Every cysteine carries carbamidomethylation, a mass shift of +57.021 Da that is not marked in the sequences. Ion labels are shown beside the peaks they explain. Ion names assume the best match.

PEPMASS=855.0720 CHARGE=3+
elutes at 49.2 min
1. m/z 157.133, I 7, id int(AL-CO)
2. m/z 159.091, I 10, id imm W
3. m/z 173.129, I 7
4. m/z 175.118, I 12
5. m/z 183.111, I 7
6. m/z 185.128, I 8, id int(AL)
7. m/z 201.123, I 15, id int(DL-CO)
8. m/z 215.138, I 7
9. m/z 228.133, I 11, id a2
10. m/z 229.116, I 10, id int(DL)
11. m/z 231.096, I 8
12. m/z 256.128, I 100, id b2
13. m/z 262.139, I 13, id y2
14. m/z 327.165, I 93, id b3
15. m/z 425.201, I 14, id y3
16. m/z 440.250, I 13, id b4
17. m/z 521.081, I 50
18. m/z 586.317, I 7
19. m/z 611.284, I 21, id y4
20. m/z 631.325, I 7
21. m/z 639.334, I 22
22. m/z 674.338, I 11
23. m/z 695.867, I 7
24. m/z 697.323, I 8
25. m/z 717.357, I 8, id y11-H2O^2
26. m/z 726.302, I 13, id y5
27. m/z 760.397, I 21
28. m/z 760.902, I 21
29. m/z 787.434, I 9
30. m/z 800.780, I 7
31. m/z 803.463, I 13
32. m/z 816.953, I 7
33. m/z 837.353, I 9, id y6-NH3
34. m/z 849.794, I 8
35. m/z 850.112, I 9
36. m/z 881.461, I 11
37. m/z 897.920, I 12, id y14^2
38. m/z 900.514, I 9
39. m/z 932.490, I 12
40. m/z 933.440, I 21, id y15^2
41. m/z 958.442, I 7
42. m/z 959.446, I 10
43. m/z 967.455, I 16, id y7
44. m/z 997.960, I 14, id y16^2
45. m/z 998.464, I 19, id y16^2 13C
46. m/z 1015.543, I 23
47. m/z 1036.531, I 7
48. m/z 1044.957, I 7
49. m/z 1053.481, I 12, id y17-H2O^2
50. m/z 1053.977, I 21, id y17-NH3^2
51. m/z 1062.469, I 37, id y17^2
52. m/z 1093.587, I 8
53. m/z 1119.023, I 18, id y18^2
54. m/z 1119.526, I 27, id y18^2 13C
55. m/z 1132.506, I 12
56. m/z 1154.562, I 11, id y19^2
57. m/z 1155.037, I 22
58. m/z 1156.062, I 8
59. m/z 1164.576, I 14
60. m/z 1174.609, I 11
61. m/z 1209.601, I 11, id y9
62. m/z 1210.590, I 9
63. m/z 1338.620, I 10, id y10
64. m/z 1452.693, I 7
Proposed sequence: (+27.99)-VQALEEANNDLENKIQDWYDK
Est. probability: 85%
Alternatives: none close
Modifications: formylation on the N-terminus
Calculated mass: 2562.1874 Da
Matched intensity: 57%
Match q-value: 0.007

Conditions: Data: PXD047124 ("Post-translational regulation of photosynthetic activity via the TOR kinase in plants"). Sample from Nicotiana benthamiana. Conditions of this sample: material: leaf. Proteins were cut into peptides with trypsin. Note that the data were acquired on Q Exactive with HCD fragmentation.